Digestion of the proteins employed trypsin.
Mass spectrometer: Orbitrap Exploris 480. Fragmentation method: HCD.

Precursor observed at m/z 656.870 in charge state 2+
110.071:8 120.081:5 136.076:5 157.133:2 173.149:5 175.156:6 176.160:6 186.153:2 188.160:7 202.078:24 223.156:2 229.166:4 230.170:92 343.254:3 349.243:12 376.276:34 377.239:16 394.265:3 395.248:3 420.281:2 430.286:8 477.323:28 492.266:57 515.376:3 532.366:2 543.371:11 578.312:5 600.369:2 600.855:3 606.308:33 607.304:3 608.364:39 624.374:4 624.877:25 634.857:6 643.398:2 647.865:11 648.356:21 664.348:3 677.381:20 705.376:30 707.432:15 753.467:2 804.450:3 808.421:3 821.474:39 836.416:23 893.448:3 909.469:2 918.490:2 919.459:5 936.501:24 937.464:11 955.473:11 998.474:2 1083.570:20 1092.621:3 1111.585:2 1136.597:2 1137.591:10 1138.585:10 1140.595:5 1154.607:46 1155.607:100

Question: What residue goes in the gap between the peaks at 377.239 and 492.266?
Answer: The spacing comes out at 115.027. That corresponds to aspartate (D), residue mass 115.027.

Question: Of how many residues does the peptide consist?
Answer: Peptide length = 7 residues.

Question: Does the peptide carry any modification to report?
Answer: Yes, it has a TMT 6/10/11-plex tag on the N-terminus and a TMT 6/10/11-plex tag on K7.

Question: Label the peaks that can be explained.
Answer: 120.08 imm. F | 230.17 tag ion | 349.24 a1 | 376.28 y1 | 377.24 b1 | 477.32 y2 | 492.27 b2 | 578.31 a3 | 606.31 b3 | 608.36 y3 | 647.87 precursor-18^2 | 648.36 precursor-17^2 | 677.38 a4 | 705.38 b4 | 707.43 y4 | 804.45 y5-17 | 808.42 a5 | 821.47 y5 | 836.42 b5 | 909.47 a6 | 918.49 y6-18 | 919.46 b6-18 | 936.50 y6 | 937.46 b6

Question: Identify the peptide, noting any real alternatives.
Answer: [+229.1629]-FDNVMTK[+229.1629] 99%